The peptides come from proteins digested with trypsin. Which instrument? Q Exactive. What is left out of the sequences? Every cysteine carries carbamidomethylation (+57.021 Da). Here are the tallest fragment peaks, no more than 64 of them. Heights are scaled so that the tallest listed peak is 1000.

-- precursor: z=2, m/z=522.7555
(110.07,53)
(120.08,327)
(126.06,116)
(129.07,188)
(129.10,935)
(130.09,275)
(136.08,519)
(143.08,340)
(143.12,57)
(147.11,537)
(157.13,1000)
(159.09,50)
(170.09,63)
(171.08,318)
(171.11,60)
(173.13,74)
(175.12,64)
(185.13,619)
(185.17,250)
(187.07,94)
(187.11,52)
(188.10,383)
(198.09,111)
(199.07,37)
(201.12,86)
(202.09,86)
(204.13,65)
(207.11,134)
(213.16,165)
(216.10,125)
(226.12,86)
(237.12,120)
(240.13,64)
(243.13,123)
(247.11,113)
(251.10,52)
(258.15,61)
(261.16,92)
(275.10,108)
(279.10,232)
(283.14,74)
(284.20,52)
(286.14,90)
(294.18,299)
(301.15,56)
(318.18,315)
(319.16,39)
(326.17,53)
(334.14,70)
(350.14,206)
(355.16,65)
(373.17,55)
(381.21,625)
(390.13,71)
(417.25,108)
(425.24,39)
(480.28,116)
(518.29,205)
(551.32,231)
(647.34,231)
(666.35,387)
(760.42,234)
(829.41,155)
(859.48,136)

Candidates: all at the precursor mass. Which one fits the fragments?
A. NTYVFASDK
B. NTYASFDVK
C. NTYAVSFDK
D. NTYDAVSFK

D. Compare the matched b and y ions: 4 for A, 4 for B, 4 for C and 8 for D.

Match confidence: near certain
Peak identities: 120.08 -> F immonium | 129.10 -> y1-H2O | 130.09 -> y1-NH3 | 136.08 -> Y immonium | 147.11 -> y1 | 188.10 -> a2 | 198.09 -> b2-H2O | 199.07 -> b2-NH3 | 216.10 -> b2 | 240.13 -> int. AVS-H2O | 258.15 -> int. AVS | 286.14 -> int. DAV | 294.18 -> y2 | 350.14 -> int. YDA | 373.17 -> int. DAVS | 381.21 -> y3 | 480.28 -> y4 | 551.32 -> y5 | 666.35 -> y6 | 829.41 -> y7
Likely interfering peptide: AIVLETVGNK, charge 2, m/z 522.31; its peaks: 185.13 -> b2 | 261.16 -> y2 | 284.20 -> b3 | 318.18 -> y3 | 417.25 -> y4 | 518.29 -> y5 | 647.34 -> y6 | 760.42 -> y7 | 859.48 -> y8